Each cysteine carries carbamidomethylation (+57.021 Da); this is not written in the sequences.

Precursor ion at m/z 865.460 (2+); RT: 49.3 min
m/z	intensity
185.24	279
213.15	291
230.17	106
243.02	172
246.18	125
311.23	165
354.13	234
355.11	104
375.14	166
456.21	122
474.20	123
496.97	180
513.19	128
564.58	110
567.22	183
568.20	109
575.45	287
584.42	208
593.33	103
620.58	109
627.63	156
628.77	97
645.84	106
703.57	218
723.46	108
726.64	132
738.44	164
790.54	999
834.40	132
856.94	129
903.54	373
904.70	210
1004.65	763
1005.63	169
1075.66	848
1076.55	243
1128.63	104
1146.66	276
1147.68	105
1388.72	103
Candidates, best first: {"LVENQAATLSQTVEAR": "firm"}
Elemental formula: C72H124N22O27
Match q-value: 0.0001
Measured neutral mass: 1728.905 Da
Order not fixed by the main ion series: L1-V2, T12-E14, A15-R16
Fragment ions: 790.54 (y7), 1075.66 (y10), 1004.65 (y9), 903.54 (y8), 213.15 (b2), 575.45 (y5), 185.24 (a2), 1146.66 (y11), 1076.55 (y10+i), 703.57 (y6), 904.70 (y8+i), 584.42 (b5), 1005.63 (y9+i), 726.64 (b7), 246.18 (y2), 456.21 (b4), 1147.68 (y11+i), 1128.63 (y11-H2O), 1388.72 (y13)

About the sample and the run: The biological material was derived from Methylorubrum extorquens PA1. Sample conditions: strain: PA1; material: bacterial cells. Proteolytic enzyme: trypsin. The mass spectrometer used was Orbitrap Fusion, with HCD as the fragmentation method. Fragment m/z values are accurate only to about 0.5.